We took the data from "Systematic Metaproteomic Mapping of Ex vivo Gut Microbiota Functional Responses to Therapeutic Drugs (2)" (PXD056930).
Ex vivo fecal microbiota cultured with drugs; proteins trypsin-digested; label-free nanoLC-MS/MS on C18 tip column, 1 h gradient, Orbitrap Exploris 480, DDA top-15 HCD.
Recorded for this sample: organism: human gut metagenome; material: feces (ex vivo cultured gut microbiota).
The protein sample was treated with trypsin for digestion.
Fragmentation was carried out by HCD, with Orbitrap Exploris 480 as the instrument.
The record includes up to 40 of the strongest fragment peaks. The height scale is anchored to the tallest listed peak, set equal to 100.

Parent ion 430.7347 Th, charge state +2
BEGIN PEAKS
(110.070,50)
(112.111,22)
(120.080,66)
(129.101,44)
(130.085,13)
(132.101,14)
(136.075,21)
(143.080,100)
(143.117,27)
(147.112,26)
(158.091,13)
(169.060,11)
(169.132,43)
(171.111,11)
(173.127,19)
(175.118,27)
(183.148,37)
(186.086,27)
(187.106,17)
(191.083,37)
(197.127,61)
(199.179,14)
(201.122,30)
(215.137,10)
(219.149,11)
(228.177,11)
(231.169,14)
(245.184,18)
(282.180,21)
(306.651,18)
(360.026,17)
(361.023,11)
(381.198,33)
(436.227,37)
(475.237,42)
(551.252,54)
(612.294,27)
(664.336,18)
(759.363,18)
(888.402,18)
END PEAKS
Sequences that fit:
1) VPLN(deam)NFR (0.99)
PTMs: deamidation on N4
Molecular formula: C39H61N11O11
Theoretical neutral mass: 859.4552 Da
Cleavages seen: 5 of 6
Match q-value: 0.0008
Observed mass: 859.455 Da
Order not shown by the fragments: N5-F6
Peak labels:
BEGIN PEAKS
(110.070,50) [unknown]
(112.111,22) [unknown]
(120.080,66) [imm F]
(129.101,44) [unknown]
(130.085,13) [unknown]
(132.101,14) [unknown]
(136.075,21) [unknown]
(143.080,100) [unknown]
(143.117,27) [unknown]
(147.112,26) [unknown]
(158.091,13) [y1-NH3]
(169.060,11) [unknown]
(169.132,43) [a2]
(171.111,11) [unknown]
(173.127,19) [unknown]
(175.118,27) [y1]
(183.148,37) [unknown]
(186.086,27) [unknown]
(187.106,17) [unknown]
(191.083,37) [unknown]
(197.127,61) [b2]
(199.179,14) [unknown]
(201.122,30) [unknown]
(215.137,10) [unknown]
(219.149,11) [unknown]
(228.177,11) [unknown]
(231.169,14) [unknown]
(245.184,18) [unknown]
(282.180,21) [unknown]
(306.651,18) [unknown]
(360.026,17) [unknown]
(361.023,11) [unknown]
(381.198,33) [y6++]
(436.227,37) [y3]
(475.237,42) [unknown]
(551.252,54) [y4]
(612.294,27) [unknown]
(664.336,18) [y5]
(759.363,18) [unknown]
(888.402,18) [unknown]
END PEAKS